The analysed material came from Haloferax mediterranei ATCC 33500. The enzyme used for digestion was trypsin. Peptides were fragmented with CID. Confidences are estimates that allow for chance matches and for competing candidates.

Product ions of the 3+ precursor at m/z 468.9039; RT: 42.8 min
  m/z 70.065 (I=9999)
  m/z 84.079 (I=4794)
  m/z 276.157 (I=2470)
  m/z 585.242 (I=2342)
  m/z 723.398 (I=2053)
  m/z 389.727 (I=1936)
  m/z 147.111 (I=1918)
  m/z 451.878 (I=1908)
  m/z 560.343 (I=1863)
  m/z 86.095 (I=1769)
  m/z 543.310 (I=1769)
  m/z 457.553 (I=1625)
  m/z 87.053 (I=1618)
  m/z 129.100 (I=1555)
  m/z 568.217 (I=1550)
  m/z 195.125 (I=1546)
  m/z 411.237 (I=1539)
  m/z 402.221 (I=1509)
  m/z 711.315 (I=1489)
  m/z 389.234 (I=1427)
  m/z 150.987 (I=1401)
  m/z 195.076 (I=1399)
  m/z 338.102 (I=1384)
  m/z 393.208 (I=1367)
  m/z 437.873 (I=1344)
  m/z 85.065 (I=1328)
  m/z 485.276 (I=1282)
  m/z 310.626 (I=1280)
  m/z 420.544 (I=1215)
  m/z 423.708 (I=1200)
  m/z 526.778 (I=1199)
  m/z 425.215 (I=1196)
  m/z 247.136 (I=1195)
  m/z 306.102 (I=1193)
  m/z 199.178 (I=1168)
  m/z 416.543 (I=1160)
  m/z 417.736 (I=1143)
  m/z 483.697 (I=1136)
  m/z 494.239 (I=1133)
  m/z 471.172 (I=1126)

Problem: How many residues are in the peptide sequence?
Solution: Residue count: 12.

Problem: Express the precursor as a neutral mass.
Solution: 1403.690 Da, i.e. (m/z − 1.00728) × 3.

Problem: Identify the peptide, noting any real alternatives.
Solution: NPVGC(+57.02)GPYK(+43.01)LEK
Est. probability: 90%

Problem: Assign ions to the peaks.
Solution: 147.111: y1 +K, 276.157: y2 +E, 389.234: y3 +L, 195.125: y3(2+), 560.343: y4 +K(+43.01), 723.398: y5 +Y, 585.242: b6, 129.100: y1-18, 543.310: y4-17, 402.221: y6-17(2+), 195.076: b2-17, 568.217: b6-17, 70.065: immonium P, 84.079: immonium K-17, 86.095: immonium L/I